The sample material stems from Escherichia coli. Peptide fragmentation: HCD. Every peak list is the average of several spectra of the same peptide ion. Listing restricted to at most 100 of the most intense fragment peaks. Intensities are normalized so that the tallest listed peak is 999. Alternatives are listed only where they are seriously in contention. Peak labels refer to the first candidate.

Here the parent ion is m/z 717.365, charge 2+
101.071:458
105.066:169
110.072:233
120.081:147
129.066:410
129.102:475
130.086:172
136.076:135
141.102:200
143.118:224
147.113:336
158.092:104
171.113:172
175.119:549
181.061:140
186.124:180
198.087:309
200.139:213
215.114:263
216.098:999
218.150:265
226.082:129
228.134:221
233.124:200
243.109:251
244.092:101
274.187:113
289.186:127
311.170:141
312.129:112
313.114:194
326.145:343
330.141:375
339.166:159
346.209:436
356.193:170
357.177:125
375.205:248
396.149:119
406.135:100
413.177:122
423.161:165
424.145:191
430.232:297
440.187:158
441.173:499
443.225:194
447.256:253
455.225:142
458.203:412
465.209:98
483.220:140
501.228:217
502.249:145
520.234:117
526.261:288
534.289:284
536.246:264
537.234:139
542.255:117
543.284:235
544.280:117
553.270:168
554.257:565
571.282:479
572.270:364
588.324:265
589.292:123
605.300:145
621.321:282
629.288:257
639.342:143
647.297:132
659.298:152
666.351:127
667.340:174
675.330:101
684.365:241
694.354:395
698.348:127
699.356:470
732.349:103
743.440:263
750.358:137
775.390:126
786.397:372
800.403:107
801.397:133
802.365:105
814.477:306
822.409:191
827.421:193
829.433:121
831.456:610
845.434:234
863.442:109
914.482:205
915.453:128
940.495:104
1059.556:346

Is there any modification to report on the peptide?
Yes, specifically dioxidation on I6.

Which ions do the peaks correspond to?
a2 at 101.071 | b2 at 129.066 | y1-H2O at 129.102 | y1-NH3 at 130.086 | y1 at 147.113 | b3-H2O at 198.087 | y2-H2O at 200.139 | b3 at 216.098 | y2 at 218.150 | y3 at 289.186 | int(SQN-H2O) at 312.129 | b4-H2O at 326.145 | int(SQN) at 330.141 | y4 at 346.209 | y5-NH3 at 430.232 | b5-H2O at 440.187 | b5-NH3 at 441.173 | y5 at 447.256 | b5 at 458.203 | int(PSSTGA) at 501.228 | y6 at 534.289 | y7 at 621.321 | b7-H2O at 698.348 | y9 at 831.456

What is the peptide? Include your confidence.
  GASQNI[+31.9898]IPSSTGAAK (high, 98%)

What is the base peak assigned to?
m/z 216.098 is assigned as b3, that is, the first 3 residues (GAS), charge 1+.

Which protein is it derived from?
Glyceraldehyde-3-phosphate dehydrogenase A (gapA, P0A9B2), residues 199 to 213.

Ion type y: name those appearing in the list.
y1, y2, y3, y4, y5, y6, y7 and y9.

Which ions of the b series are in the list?
b2, b3 and b5.